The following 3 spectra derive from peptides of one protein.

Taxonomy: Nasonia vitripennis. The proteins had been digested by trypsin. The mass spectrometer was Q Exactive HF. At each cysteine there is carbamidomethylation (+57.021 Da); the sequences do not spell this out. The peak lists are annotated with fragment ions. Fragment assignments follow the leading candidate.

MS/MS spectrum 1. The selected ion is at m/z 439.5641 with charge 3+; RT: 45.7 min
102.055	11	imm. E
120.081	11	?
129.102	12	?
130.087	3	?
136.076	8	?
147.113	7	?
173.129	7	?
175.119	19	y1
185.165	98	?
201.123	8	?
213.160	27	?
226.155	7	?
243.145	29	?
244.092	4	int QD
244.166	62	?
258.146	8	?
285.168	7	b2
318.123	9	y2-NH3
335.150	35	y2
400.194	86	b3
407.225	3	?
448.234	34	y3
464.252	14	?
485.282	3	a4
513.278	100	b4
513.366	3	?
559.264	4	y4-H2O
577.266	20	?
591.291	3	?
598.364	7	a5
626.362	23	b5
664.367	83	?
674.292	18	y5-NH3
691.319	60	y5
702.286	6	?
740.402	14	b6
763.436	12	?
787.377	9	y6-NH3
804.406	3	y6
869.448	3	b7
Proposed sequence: RQDILNELCR
P(correct): 0.99
Runners-up: -

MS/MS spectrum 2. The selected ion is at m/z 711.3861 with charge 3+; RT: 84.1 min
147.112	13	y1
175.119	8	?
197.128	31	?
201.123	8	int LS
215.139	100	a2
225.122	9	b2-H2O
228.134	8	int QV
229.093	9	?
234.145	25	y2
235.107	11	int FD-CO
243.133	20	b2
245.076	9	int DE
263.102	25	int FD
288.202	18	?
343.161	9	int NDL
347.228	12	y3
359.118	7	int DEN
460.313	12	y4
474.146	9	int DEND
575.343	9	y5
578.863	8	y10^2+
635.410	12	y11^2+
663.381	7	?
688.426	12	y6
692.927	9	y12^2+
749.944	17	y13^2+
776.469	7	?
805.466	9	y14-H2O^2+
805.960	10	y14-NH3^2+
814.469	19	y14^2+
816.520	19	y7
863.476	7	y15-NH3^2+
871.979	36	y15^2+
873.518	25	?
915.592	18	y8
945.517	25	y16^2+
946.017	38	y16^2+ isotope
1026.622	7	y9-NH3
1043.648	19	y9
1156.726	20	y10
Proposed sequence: EIFDENDLLQVKLDILSK
P(correct): 0.99
Runners-up: -

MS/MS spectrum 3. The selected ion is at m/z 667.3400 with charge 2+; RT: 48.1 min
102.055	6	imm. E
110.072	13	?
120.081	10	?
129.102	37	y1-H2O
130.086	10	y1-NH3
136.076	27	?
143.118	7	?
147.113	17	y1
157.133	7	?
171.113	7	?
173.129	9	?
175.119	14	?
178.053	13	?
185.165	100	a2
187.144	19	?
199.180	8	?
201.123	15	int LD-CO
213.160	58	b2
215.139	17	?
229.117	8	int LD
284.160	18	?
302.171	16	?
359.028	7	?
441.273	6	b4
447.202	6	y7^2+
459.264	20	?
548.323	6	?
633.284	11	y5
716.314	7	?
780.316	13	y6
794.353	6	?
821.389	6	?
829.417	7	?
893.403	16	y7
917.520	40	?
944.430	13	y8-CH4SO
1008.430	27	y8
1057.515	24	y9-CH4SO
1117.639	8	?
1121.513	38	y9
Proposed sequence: VILDLM[+15.9949]NNEEK
P(correct): 0.99
Runners-up: -

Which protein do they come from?
Eukaryotic translation initiation factor 3 subunit E (A0A7M7G5Q9).

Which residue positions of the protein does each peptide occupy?
EIFDENDLLQVKLDILSK (30-47), RQDILNELCR (75-84), VILDLMNNEEK (91-101).

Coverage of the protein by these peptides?
39/438 residues (9%).